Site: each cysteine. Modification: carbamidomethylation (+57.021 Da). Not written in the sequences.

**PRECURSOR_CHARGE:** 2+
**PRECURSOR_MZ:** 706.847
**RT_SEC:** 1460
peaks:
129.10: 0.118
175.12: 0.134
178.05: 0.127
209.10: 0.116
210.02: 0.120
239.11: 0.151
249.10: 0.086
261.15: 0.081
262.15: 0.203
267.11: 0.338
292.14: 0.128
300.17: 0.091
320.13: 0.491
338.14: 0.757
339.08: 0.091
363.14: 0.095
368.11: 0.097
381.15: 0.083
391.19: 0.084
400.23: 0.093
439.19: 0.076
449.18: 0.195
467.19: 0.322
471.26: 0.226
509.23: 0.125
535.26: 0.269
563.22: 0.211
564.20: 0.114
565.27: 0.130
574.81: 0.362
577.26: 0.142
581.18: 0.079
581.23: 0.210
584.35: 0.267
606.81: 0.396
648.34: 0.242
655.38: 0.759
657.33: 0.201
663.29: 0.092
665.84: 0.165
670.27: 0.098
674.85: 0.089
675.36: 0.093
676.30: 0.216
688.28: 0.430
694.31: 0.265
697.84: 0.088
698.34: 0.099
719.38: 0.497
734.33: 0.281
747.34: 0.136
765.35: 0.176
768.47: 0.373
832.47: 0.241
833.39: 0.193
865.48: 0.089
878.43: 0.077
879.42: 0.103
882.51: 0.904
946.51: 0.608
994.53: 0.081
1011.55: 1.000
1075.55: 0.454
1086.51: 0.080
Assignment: EAHENLAIAM(ox)NR(me2)
Confidence in the match: 0.45
Observed mass: 1411.679 Da
Assignments: y4+ at 535.26 | y5+ at 648.34 | y6+ at 719.38 | y7+ at 832.47 | y8+ at 946.51 | y9+ at 1075.55 | y10++ at 606.81 | b3+ at 338.14 | b4+ at 467.19 | b5+ at 581.23 | b6+ at 694.31 | b7+ at 765.35 | b8+ at 878.43 | y2-NH3+ at 300.17 | y3-CH4SO+ at 400.23 | y4-CH4SO+ at 471.26 | y5-CH4SO+ at 584.35 | y6-CH4SO+ at 655.38 | y7-CH4SO+ at 768.47 | y8-CH4SO+ at 882.51 | y9-CH4SO+ at 1011.55 | y10-CH4SO++ at 574.81 | b3-H2O+ at 320.13 | b4-H2O+ at 449.18 | b5-H2O+ at 563.22 | b5-NH3+ at 564.20 | b6-H2O+ at 676.30 | b7-H2O+ at 747.34 | a4+ at 439.19 | precursor-CH4SO++ at 674.85 | precursor-H2O++ at 697.84 | precursor-NH3++ at 698.34 | internal-AH at 209.10 | internal-HE-CO at 239.11 | internal-HE-H2O at 249.10 | internal-HE at 267.11 | internal-HEN-H2O at 363.14 | internal-HEN at 381.15

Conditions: Organism of origin: Flavobacterium johnsoniae UW101. The sample: strain: UW101; material: soluble fraction; extract: SDS-PAGE gel bands, trypsin digest. Protein digestion was performed with trypsin. Note that the instrument was Orbitrap Fusion Lumos.